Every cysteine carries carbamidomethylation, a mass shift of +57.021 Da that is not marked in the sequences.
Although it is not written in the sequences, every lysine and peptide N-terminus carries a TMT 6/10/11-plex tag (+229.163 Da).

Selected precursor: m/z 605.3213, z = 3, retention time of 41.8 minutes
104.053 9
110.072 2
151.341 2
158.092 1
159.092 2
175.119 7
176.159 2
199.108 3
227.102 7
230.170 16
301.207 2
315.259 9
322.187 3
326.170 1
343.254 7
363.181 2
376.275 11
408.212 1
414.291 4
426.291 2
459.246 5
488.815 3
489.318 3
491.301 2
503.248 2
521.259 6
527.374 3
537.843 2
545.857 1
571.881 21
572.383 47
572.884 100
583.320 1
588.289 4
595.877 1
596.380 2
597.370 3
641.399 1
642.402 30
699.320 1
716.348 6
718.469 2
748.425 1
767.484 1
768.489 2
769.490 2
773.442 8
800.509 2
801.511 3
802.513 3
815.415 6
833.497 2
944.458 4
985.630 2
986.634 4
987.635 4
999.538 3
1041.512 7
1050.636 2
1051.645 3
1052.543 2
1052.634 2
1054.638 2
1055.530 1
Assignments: y(1) +R = 175.119, y(2) +F = 322.187, y(3) +H = 459.246, y(4) +E = 588.289, y(5) +Q = 716.348, y(6) +V = 815.415, y(6)++ = 408.212, y(7) +E = 944.458, y(8) +P = 1041.512, y(8)++ = 521.259, b(1) +A = 301.207, b(2) +L = 414.291, b(3) +L = 527.374, b(4) +D = 642.402, b(5) +M = 773.442, b(7) +PE = 999.538, y(1)-NH3 = 158.092, y(5)-NH3 = 699.320, int(PEV) = 326.170, imm(M) = 104.053, imm(H) = 110.072, cleaved tag = 230.170
Call: ALLDMPEVQEHFR
Probability: 99%
PTMs: only the fixed ones
Calculated mass: 1812.9395 Da
Error: +1.4 ppm
Share of listed intensity explained: 32%
Bonds covered: 12 of 12
Peptide ends: one end was not made by the enzyme
Stretches of unproven order: none

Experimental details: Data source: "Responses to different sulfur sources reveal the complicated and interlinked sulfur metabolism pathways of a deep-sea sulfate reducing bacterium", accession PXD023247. The origin of the sample is Oceanidesulfovibrio marinus. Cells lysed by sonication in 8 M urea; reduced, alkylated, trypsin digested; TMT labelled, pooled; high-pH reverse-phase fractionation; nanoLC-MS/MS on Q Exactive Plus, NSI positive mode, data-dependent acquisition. Conditions of this sample: run type: fraction series; strain: CS1; material: cells. The peptides result from digestion with trypsin. Spectra were recorded on Q Exactive Plus using HCD fragmentation.